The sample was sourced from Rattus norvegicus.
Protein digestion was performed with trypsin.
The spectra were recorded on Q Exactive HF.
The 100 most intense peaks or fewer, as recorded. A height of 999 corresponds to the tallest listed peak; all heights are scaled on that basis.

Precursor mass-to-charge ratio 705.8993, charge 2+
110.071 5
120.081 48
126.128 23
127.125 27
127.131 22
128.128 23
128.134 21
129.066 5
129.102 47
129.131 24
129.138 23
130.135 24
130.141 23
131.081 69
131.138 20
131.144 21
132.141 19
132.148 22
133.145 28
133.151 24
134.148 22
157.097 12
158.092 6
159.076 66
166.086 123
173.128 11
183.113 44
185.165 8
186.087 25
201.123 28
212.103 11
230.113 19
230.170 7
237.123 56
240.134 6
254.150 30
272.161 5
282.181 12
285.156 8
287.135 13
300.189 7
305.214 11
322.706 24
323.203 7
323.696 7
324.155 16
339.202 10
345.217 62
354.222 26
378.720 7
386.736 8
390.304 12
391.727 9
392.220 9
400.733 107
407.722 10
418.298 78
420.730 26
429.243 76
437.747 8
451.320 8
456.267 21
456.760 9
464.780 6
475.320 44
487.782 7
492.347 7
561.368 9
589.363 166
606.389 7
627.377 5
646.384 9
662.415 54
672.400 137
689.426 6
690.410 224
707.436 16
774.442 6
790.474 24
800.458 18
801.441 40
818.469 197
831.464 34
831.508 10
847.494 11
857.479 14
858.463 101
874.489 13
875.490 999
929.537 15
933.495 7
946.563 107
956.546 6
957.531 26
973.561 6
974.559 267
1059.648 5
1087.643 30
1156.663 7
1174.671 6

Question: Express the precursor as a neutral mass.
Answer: Neutral mass: 1409.784 Da; formula: (m/z − 1.00728) × 2.

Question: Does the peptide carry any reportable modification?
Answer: Yes, as follows: a TMTpro tag on the N-terminus.

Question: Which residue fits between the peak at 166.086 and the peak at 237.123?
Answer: Gap: 71.037 | Match: alanine (A) | Residue mass: 71.037

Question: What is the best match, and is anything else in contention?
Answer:
#1 [+304.2071]-LGNTQGVISAF (prob. 99%)

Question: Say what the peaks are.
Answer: 120.081 [imm(F)]; 126.128 [reporter]; 127.125 [reporter]; 127.131 [reporter]; 128.128 [reporter]; 128.134 [reporter]; 129.102 [internal GV-CO]; 129.131 [reporter]; 129.138 [reporter]; 130.135 [reporter]; 130.141 [reporter]; 131.081 [internal SA-CO]; 131.138 [reporter]; 131.144 [reporter]; 132.141 [reporter]; 132.148 [reporter]; 133.145 [reporter]; 133.151 [reporter]; 134.148 [reporter]; 157.097 [internal GV]; 158.092 [internal QG-CO]; 159.076 [internal SA]; 166.086 [y1]; 173.128 [internal IS-CO]; 183.113 [internal IS-H2O]; 186.087 [internal QG]; 201.123 [internal IS]; 212.103 [internal TQ-H2O]; 230.113 [internal TQ]; 237.123 [y2]; 254.150 [internal ISA-H2O]; 272.161 [internal ISA]; 285.156 [internal QGV]; 287.135 [internal TQG]; 305.214 [cleaved tag]; 324.155 [y3]; 390.304 [a1]; 418.298 [b1]; 475.320 [b2]; 561.368 [a3]; 589.363 [b3]; 662.415 [a4]; 672.400 [b4-H2O]; 690.410 [b4]; 790.474 [a5]; 800.458 [b5-H2O]; 801.441 [b5-NH3]; 818.469 [b5]; 847.494 [a6]; 857.479 [b6-H2O]; 858.463 [b6-NH3]; 875.490 [b6]; 946.563 [a7]; 956.546 [b7-H2O]; 957.531 [b7-NH3]; 974.559 [b7]; 1059.648 [a8]; 1087.643 [b8]; 1156.663 [b9-H2O]; 1174.671 [b9]

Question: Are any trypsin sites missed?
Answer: No missed cleavages.

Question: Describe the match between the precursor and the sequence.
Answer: The error is +0.1 ppm, given a calculated m/z of 705.8992.